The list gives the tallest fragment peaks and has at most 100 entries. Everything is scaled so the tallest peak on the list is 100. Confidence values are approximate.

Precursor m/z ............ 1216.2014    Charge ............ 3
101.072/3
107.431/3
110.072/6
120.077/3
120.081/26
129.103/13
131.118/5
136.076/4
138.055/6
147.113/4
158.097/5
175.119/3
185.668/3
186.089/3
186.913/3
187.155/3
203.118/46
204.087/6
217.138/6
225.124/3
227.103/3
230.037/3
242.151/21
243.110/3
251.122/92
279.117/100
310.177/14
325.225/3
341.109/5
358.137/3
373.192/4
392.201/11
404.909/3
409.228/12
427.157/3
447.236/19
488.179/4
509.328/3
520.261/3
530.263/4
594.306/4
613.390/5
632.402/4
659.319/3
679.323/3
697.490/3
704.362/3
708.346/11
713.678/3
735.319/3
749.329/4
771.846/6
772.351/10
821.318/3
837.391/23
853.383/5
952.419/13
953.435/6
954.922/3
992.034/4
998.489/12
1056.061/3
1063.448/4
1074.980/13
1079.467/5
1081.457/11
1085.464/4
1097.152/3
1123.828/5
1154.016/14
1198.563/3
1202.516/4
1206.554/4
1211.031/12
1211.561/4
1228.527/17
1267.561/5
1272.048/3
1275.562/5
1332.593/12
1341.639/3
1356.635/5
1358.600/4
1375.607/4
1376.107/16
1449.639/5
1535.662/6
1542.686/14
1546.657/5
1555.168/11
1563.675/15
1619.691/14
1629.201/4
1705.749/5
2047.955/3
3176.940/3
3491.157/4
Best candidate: FMIQGGDFSNQNGTGGESIYGEKFEDENFHYK isolated at M+1
Confidence: 0.70
Not ruled out: FMIQGGDFSNQN(deam)GTGGESIYGEKFEDENFHYK, probability 0.15; FMIQGGDFSNQ(deam)NGTGGESIYGEKFEDENFHYK, probability 0.10
From protein: Peptidyl-prolyl cis-trans isomerase D (PPID, Q08752); Taxon: Homo sapiens; Observed mass: 3645.582 Da (M+1 peak)
Interpreted peaks under the best match: y1 +K at 147.113, y2 +Y at 310.177, y3 +H at 447.236, y4 +F at 594.306, y5 +N at 708.346, y6 +E at 837.391, y7 +D at 952.419, y8 +E at 1081.457, y9 +F at 1228.527, y10 +K at 1356.635, y12 +GE at 1542.686, y12++ at 771.846, y13 +Y at 1705.749, y13++ at 853.383, y15++ +SI at 953.435, y18++ +GGE at 1074.980, y20++ +GT at 1154.016, y21++ +N at 1211.031, y24++ +SNQ at 1375.607, y28++ at 1563.675, y29+++ +Q at 1085.464, b2 +FM at 279.117, b3 +I at 392.201, b4 +Q at 520.261, b7 +GGD at 749.329, y1-H2O at 129.103, y8-H2O at 1063.448, y21-NH3++ at 1202.516, y28-NH3++ at 1555.168, b10-H2O at 1079.467, a2 at 251.122, internal-QG at 186.089, internal-IQ at 242.151, internal-NQ at 243.110, internal-QGGD at 358.137, internal-MIQ at 373.192, imm(Q) at 101.072, imm(H) at 110.072, imm(F) at 120.081, imm(Y) at 136.076, y12++ 13C at 772.351, y24++ 13C at 1376.107

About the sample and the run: Sample from Homo sapiens. Recorded for this sample: material: kidney tissue; method: LC-MS/MS, Q Exactive HF. The digesting enzyme was trypsin. MS/MS fragmentation: HCD.